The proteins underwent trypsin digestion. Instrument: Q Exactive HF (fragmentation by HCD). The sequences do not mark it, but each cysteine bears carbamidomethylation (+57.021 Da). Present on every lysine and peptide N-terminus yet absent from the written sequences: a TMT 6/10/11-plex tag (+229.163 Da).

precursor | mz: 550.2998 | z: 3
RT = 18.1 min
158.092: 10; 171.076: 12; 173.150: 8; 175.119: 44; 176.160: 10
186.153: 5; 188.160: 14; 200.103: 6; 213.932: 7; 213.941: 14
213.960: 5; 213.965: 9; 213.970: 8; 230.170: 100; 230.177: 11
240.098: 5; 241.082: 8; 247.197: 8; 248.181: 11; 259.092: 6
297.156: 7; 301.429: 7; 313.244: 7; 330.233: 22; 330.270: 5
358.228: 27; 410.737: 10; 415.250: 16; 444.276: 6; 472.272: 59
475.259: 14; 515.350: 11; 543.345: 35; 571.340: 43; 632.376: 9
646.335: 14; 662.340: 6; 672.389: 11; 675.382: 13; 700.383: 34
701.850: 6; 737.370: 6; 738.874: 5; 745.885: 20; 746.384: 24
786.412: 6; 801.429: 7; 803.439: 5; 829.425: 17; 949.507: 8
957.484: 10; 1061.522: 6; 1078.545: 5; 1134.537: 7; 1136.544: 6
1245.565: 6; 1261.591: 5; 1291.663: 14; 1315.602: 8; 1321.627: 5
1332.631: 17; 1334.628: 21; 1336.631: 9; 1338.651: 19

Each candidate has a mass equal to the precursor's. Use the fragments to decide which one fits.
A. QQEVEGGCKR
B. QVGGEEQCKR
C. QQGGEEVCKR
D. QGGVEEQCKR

D, namely QGGVEEQCKR. b and y ions matched in the spectrum: 5 for A, 12 for B, 5 for C and 14 for D.

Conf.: very high, 99%
Explained peaks: 158.09: y1-NH3; 175.12: y1; 230.17: intact tag; 241.08: int(EE-H2O); 259.09: int(EE); 330.23: a1; 358.23: b1; 410.74: y4^2+; 415.25: b2; 444.28: a3; 472.27: b3; 475.26: y5^2+; 515.35: y2-NH3; 543.35: a4; 571.34: b4; 646.34: y9^2+; 672.39: a5; 675.38: y3-NH3; 700.38: b5; 801.43: a6; 803.44: y4-NH3; 829.43: b6; 949.51: y5; 957.48: b7; 1061.52: y6-NH3; 1078.55: y6; 1291.66: y9